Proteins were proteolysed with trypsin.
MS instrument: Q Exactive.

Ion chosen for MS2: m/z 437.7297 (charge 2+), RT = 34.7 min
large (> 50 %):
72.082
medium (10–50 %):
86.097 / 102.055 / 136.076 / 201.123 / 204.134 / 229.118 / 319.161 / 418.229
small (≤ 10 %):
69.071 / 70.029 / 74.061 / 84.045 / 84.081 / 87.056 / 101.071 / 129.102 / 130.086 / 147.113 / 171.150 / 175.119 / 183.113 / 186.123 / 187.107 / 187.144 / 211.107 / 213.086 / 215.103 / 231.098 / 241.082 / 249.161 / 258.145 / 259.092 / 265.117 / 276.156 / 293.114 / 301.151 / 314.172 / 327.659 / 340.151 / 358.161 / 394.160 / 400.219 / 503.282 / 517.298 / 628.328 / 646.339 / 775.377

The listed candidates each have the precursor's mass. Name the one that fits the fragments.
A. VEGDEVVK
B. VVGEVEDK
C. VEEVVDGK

Best fit: C
Matching b and y ions: 4 for A, 2 for B and 9 for C.

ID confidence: almost certain, 99%
Identified fragments: V immonium = 72.082, E-H2O immonium = 84.045, K-NH3 immonium = 84.081, E immonium = 102.055, y1-H2O = 129.102, y1-NH3 = 130.086, y1 = 147.113, y2-H2O = 186.123, y2-NH3 = 187.107, a2 = 201.123, y2 = 204.134, b2-H2O = 211.107, int(VD) = 215.103, b2 = 229.118, int(EE-CO) = 231.098, int(EE-H2O) = 241.082, int(EE) = 259.092, y3-H2O = 301.151, int(VVD) = 314.172, y3 = 319.161, b3-H2O = 340.151, b3 = 358.161, y4-H2O = 400.219, y4 = 418.229, y5 = 517.298, y6-H2O = 628.328, y6 = 646.339, y7 = 775.377